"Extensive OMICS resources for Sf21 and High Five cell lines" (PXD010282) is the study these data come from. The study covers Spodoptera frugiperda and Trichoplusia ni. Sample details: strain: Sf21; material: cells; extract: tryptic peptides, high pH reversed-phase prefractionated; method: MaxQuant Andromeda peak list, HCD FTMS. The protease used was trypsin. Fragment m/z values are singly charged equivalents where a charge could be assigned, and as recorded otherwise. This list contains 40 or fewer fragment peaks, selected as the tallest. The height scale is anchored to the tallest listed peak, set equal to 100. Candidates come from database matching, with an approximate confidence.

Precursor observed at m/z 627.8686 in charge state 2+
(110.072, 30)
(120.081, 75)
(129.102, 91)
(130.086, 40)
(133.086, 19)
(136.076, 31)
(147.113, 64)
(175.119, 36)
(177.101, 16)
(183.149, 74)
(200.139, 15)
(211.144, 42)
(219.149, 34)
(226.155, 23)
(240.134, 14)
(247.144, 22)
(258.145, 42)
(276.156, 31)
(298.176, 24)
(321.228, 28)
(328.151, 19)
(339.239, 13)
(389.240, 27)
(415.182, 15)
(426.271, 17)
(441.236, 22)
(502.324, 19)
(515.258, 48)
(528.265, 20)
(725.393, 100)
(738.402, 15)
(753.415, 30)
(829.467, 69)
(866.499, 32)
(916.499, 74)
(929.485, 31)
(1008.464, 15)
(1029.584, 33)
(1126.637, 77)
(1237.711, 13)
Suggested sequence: KPLSPTEILEK (99%)
Modified residues: none
Molecular formula: C57H99N13O18
Calculated monoisotopic mass: 1253.7231 Da
Mass error: -0.4 ppm
Bond coverage: 8 of 10
Precursor neutral mass: 1253.723 Da
Residues whose order the peaks leave open: P5-E7
Fragment ions:
- y1-18, 129.10
- y10, 1126.64
- y8, 916.50
- int. PL-28, 183.15
- y7, 829.47
- y1, 147.11
- int. PL, 211.14
- y2-18, 258.15
- y1-17, 130.09
- y9, 1029.58
- b8, 866.50
- y2, 276.16
- b7, 753.42
- b3-18, 321.23
- y3, 389.24
- int. PLS, 298.18
- b2, 226.16
- int. PTEI, 441.24
- int. PTE, 328.15
- y4, 502.32
- b4, 426.27
- int. SPTE, 415.18
- b3, 339.24